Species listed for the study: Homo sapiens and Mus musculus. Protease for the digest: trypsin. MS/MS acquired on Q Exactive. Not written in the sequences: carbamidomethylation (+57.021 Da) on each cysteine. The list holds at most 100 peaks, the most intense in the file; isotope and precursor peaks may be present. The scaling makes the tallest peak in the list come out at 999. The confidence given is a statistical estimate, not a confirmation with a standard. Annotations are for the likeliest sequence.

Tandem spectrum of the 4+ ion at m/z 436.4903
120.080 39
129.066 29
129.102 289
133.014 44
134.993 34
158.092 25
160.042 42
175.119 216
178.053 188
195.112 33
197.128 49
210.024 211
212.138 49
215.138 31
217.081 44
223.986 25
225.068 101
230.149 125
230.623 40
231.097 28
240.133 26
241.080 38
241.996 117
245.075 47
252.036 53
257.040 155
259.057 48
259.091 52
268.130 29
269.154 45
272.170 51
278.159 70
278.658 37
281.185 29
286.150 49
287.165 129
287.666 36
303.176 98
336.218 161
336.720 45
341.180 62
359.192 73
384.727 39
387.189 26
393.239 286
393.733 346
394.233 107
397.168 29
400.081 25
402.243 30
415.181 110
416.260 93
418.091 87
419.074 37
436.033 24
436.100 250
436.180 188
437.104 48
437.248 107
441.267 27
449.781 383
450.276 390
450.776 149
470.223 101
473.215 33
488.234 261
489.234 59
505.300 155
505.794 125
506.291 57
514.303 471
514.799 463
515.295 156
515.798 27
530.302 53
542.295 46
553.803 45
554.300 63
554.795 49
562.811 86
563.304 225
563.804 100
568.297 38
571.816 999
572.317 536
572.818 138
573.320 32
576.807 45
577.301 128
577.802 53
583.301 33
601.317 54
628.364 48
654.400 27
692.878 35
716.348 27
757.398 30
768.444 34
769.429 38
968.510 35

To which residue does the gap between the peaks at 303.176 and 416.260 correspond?
gap=113.084; residue=leucine or isoleucine (L/I); residue mass=113.084

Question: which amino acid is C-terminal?
That is arginine (R).

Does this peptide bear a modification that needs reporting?
Yes (deamidation on N6).

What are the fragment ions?
175.12 -> y1 | 303.18 -> y2 | 416.26 -> y3 | 336.22 -> y5^2+ | 393.24 -> y6^2+ | 449.78 -> y7^2+ | 514.30 -> y8^2+ | 571.82 -> y9^2+ | 692.88 -> y11^2+ | 757.40 -> y12^2+ | 230.15 -> b2 | 359.19 -> b3 | 488.23 -> b4 | 601.32 -> b5 | 716.35 -> b6 | 158.09 -> y1-17 | 286.15 -> y2-17 | 654.40 -> y5-17 | 768.44 -> y6-17 | 384.73 -> y6-17^2+ | 441.27 -> y7-17^2+ | 505.30 -> y8-18^2+ | 505.79 -> y8-17^2+ | 562.81 -> y9-18^2+ | 563.30 -> y9-17^2+ | 212.14 -> b2-18 | 341.18 -> b3-18 | 470.22 -> b4-18 | 583.30 -> b5-18 | 573.32 -> a5 | 217.08 -> internal N[Deamidated]E-28 | 231.10 -> internal EE-28 | 241.08 -> internal EE-18 | 245.08 -> internal N[Deamidated]E | 259.09 -> internal EE | 387.19 -> internal KEE | 336.72 -> y5^2+ isotope | 489.23 -> b4 isotope | 506.29 -> y8-17^2+ isotope | 563.80 -> y9-17^2+ isotope | 572.32 -> y9^2+ isotope | 572.82 -> y9^2+ 2nd isotope

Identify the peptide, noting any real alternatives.
TKEEIN[Deamidated]ELNRVIQR
Certainty: 98%
Close rivals: none in contention

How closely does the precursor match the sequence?
The error is -0.1 ppm relative to the theoretical m/z of 436.4903.

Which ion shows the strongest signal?
m/z 571.816 is labelled y9^2+, which refers to the last 9 residues (NELNRVIQR), charge 2+.

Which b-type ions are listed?
b2, b3, b4, b5 and b6.

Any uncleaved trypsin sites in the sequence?
Yes; the enzyme missed 2, after K2 and R10.